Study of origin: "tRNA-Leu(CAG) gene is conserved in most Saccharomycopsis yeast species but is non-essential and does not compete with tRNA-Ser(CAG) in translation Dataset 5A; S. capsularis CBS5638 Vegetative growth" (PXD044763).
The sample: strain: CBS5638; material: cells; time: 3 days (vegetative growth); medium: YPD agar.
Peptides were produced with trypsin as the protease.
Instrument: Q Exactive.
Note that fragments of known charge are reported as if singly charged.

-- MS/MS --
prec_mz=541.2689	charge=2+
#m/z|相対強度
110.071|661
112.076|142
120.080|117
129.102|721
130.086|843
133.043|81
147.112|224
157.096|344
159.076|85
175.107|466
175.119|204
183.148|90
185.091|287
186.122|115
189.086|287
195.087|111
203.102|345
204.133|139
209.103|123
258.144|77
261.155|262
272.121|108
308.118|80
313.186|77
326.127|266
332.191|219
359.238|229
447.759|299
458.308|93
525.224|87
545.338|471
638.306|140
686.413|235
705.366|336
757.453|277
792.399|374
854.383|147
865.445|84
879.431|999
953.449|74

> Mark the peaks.
immonium C(cam) = 133.04, a2 = 175.11, y1 = 175.12, b2-H2O = 185.09, b2 = 203.10, int(SVA) = 258.14, b3-H2O = 272.12, y3 = 359.24, y4 = 458.31, y5 = 545.34, y6 = 705.37, y7 = 792.40, y8 = 879.43

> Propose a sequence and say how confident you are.
TTSSC(+57.02)SVAIR - 0.99

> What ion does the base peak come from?
The peak at m/z 879.431 is y8: the last 8 residues (SSCSVAIR), charge 1+.

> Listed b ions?
b2.

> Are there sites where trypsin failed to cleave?
Zero.